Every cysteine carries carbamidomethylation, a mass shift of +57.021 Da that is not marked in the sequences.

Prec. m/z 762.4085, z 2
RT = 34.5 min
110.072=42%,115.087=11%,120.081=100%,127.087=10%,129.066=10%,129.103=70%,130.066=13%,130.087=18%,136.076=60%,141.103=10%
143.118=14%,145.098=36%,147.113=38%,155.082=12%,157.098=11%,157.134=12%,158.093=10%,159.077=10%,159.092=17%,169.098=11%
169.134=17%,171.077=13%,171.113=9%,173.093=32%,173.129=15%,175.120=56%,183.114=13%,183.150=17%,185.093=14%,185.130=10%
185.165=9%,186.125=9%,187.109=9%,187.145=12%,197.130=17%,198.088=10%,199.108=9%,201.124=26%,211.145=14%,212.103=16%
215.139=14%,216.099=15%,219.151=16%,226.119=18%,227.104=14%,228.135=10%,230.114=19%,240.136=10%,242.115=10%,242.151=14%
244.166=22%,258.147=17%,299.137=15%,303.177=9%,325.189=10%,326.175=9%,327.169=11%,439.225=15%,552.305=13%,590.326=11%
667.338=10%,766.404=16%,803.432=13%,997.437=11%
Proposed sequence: TASGVTQLVDIYEK - probable
PTMs: none
Elemental formula: C67H110N16O24
Calculated mass: 1522.7879 Da
Precursor error: +9.5 ppm
Intensity explained: 33%
Backbone bonds with an ion: 6 of 13
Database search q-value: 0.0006
Protein: Calcium voltage-gated channel auxiliary subunit alpha2delta 1 (CACNA2D1, A0A286X8E2)
Order not fixed by the main ion series: T1-A2, S3-L8, Y12-E13
Peak assignments:
y1-H2O 129.103
y1-NH3 130.087
imm Y 136.076
a2 145.098
y1 147.113
b2-H2O 155.082
b2 173.093
ASG-H2O internal 198.088
ASG internal 216.099
b3-H2O 242.115
y2-H2O 258.147
b4-H2O 299.137
y3 439.225
y4 552.305
y5 667.338
y6 766.404

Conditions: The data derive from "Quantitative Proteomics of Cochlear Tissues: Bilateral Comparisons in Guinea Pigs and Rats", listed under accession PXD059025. Organisms in this study: Rattus norvegicus and Cavia porcellus. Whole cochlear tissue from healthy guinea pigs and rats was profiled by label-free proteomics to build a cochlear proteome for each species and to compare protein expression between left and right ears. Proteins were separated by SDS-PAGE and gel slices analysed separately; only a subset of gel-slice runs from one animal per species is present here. The sample: run type: fraction series; material: cochlea (whole tissue); health: healthy; extract: SDS-PAGE in-gel trypsin digest; fraction: gel slice 2. The enzyme used for digestion was trypsin. The instrument was Q Exactive, and the fragmentation method was HCD.